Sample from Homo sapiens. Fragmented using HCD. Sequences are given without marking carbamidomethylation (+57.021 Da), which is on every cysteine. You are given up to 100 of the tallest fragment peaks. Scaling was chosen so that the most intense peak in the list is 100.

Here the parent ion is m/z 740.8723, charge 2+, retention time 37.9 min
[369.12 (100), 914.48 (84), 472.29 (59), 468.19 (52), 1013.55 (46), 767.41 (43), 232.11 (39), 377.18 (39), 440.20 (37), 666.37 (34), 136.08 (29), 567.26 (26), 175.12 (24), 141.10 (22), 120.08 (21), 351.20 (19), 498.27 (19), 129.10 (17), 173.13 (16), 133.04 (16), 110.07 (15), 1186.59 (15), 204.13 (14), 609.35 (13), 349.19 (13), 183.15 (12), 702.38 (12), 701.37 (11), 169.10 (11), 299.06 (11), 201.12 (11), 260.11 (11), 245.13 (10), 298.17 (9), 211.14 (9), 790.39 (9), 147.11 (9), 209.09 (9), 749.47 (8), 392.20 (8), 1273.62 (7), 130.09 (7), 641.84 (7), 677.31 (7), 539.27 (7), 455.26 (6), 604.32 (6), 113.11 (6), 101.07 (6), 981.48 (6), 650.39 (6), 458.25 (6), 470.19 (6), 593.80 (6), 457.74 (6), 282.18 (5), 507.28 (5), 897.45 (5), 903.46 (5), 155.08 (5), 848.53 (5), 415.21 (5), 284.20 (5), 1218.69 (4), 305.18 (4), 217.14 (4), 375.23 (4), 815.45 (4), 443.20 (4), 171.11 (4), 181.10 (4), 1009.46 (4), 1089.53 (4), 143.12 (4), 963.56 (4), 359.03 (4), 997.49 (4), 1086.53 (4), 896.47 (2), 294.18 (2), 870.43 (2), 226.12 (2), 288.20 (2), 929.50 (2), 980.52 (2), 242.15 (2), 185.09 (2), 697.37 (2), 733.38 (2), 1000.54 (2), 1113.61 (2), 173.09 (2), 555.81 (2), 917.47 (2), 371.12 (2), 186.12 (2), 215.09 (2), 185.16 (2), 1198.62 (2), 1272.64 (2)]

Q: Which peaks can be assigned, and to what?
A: 175.12 y1+ +R; 288.20 y2+ +L; 375.23 y3+ +S; 472.29 y4+ +P; 609.35 y5+ +H; 666.37 y6+ +G; 767.41 y7+ +T; 914.48 y8+ +F; 457.74 y8++; 1013.55 y9+ +V; 507.28 y9++; 1272.64 y11+ +CV; 209.09 b2+ +[-17.0265]-QP; 369.12 b3+ +C; 468.19 b4+ +V; 567.26 b5+ +V; 1009.46 b9+; 455.26 y4-NH3+; 896.47 y8-H2O+; 897.45 y8-NH3+; 498.27 y9-H2O++; 181.10 a2+; 440.20 a4+; 539.27 a5+; 173.13 int SL-CO; 185.09 int PS; 201.12 int SL; 232.11 int CV-CO; 260.11 int CV; 298.17 int PSL; 443.20 int FTGH; 101.07 imm. Q; 110.07 imm. H; 120.08 imm. F; 133.04 imm. C(cam); 458.25 y8++ 13C

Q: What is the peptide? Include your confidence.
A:
  [-17.0265]-QPCVVFTGHPSLR [99%]

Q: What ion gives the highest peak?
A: m/z 369.12: b3+, the first 3 residues (QPC), charge 1+.